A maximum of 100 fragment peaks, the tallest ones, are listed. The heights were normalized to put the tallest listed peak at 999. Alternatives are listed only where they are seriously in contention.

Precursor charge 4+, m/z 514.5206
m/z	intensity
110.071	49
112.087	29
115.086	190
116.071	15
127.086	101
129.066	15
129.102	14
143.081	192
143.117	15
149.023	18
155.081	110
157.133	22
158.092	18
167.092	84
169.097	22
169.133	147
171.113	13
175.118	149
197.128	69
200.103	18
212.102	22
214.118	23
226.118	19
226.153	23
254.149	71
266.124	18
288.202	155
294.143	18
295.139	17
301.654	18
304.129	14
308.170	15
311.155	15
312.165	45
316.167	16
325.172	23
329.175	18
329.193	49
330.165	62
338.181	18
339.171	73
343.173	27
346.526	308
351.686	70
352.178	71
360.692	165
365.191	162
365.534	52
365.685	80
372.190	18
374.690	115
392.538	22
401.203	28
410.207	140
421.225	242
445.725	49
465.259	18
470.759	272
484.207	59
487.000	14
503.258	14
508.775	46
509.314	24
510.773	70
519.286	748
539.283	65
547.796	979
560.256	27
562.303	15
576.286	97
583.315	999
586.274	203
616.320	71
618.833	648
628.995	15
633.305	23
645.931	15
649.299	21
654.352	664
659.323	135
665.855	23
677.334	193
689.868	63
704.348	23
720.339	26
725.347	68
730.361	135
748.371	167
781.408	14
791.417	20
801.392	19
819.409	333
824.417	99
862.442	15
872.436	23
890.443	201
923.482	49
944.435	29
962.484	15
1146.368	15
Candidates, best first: {"VAH(cam)PNTAAAAGPVVRPC(cam)PGR": 0.60, "(cam)-VAHPNTAAAAGPVVRPC(cam)PGR": 0.10}
Same sequence; the site is what is uncertain.
Annotated peaks (first sequence):
110.071,imm(H)
112.087,imm(R-NH3)
115.086,int AA-CO
127.086,int GP-CO
129.066,int AG
143.081,int AA
143.117,a2+
155.081,int GP
158.092,y1-NH3+
169.133,int PV-CO
171.113,b2+
175.118,y1+
197.128,int PV
200.103,int AAG
212.102,int PN
214.118,int AAA
226.118,int AGP
254.149,int GPV
266.124,int AH(cam)
312.165,y3-NH3+
329.193,y3+
330.165,b6-H2O++
339.171,b6++
346.526,y9+++
365.191,b3+
365.534,y10+++
365.685,b7-H2O++
374.690,b7++
401.203,b8-H2O++
410.207,b8++
421.225,y7++
445.725,b9++
470.759,y8++
510.773,y9-NH3++
519.286,y9++
539.283,y10-NH3++
547.796,y10++
576.286,b5+
583.315,y11++
586.274,y5+
618.833,y12++
628.995,y18+++
654.352,y13++
659.323,b6-H2O+
677.334,b6+
689.868,y14++
725.347,y6-NH3+
730.361,b7-H2O+
748.371,b7+
791.417,a8+
801.392,b8-H2O+
819.409,b8+
824.417,y7-NH3+
872.436,b9-H2O+
890.443,b9+
923.482,y8-NH3+

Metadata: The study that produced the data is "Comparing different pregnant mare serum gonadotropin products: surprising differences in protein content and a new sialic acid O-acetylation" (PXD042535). Material from Equus caballus was analysed. Experimental condition: material: pregnant mare serum gonadotropin product; product: company D. Digestion was done with trypsin. Instrument: Q Exactive.